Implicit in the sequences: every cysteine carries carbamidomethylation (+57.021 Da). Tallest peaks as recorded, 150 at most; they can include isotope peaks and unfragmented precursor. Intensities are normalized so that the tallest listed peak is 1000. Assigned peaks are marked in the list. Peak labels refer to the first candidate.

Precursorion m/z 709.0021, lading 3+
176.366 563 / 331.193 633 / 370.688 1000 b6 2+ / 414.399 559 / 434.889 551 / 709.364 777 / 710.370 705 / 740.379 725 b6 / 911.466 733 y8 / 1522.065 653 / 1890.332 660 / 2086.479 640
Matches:
* QK[GG]TPGNGDGGSTSETPQPPR: low, 60%
Measured neutral mass: 2123.984 Da

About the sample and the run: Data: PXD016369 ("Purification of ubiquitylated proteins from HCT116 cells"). This one is from Homo sapiens. The protease here was trypsin. The instrument used was Q Exactive.